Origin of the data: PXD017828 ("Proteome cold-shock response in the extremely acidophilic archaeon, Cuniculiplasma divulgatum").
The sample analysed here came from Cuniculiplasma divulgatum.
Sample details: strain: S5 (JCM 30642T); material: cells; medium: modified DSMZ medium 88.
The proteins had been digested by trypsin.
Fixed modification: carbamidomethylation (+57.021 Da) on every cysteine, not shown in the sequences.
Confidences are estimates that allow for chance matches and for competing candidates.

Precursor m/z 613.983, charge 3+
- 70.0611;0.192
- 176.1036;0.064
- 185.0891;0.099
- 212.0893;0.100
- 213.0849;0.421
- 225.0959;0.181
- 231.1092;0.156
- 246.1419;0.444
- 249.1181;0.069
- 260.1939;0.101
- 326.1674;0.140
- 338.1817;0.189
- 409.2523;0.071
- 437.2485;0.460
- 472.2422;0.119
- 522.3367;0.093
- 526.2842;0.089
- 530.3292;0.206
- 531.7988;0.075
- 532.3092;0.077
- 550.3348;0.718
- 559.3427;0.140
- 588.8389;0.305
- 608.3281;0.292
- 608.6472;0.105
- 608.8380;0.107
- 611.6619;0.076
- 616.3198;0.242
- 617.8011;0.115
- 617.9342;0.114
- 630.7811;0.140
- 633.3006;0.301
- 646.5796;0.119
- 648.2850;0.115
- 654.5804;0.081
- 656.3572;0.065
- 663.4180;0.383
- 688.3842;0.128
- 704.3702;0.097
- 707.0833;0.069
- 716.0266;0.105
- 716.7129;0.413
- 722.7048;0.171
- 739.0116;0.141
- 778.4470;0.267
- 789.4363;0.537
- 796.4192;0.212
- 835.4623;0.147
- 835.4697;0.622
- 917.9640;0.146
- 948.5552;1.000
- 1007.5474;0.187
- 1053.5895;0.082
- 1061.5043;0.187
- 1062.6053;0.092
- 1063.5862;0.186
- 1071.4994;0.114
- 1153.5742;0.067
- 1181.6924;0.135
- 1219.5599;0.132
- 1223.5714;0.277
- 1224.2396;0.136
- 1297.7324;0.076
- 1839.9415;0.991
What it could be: {"FTLPDIGEGVTEGEIIK with a sodium ion in place of a proton (+21.982 Da) (unlocalised)": "40%", "none of these": "60%"}
Ions assigned: prec at 1839.94, y7 at 789.44, y15^2 at 796.42, b2-H2O at 231.11, y5 at 559.34, y6 at 688.38, y2 at 260.19, y11 at 1153.57